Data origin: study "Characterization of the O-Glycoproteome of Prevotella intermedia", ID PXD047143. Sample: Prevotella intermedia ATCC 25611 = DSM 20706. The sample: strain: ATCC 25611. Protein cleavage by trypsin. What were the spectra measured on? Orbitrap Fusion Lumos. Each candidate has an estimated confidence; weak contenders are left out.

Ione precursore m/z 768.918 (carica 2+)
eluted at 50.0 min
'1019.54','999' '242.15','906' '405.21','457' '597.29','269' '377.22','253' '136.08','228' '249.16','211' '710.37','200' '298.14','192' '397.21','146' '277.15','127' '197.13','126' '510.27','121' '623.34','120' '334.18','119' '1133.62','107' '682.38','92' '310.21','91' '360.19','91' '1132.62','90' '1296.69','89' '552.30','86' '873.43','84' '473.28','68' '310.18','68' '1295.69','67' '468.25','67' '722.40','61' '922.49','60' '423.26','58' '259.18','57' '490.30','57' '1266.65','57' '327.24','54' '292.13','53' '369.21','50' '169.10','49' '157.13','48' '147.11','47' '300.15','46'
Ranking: {"GAIYIPAEVAELYK": "very high, 99%"}
Formula: C73H113N15O21
Intensity explained: 80%
Cleavages seen: 10 of 13
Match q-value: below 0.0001
Measured neutral mass: 1535.821 Da
Stretches of unproven order: G1-I3, A7-E8
Peaks accounted for:
- imm Y, 136.08
- y1+, 147.11
- internal PA, 169.10
- b3+, 242.15
- internal IY-CO, 249.16
- internal IY, 277.15
- internal PAE, 298.14
- internal AEV, 300.15
- y2+, 310.18
- a4+, 377.22
- internal PAEV, 397.21
- b4+, 405.21
- y3+, 423.26
- internal PAEVA, 468.25
- y9++, 510.27
- y4+, 552.30
- internal PAEVAE, 597.29
- y5+, 623.34
- y6+, 722.40
- y8+, 922.49
- y9+, 1019.54
- y10+, 1132.62
- y10+ M+1, 1133.62
- y11+, 1295.69
- y11+ M+1, 1296.69